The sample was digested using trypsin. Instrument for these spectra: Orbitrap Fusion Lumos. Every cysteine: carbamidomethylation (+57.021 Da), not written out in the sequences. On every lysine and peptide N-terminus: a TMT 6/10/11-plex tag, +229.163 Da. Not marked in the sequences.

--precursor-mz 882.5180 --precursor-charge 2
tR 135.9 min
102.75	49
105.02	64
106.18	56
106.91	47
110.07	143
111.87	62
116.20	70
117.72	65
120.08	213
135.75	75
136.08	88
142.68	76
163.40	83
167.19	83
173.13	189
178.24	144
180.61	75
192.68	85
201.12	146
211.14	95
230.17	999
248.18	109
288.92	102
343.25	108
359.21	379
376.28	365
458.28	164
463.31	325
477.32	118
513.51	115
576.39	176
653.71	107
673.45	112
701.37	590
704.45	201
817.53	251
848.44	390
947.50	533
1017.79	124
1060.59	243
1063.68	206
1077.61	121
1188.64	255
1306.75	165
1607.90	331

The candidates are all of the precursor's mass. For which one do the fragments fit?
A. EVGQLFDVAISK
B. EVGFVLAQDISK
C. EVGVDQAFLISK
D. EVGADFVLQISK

Result: D, EVGADFVLQISK. How many b and y ions match? 7 for A, 7 for B, 7 for C and 14 for D.

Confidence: 99%
Fragment assignments: 230.17 cleaved tag | 701.37 b5 | 947.50 b7 | 848.44 b6 | 359.21 b1 | 376.28 y1 | 463.31 y2 | 1188.64 b9 | 817.53 y5 | 1060.59 b8 | 120.08 F immonium | 1063.68 y7 | 704.45 y4 | 173.13 int. IS-CO | 576.39 y3 | 1306.75 y10 | 458.28 b2 | 201.12 int. IS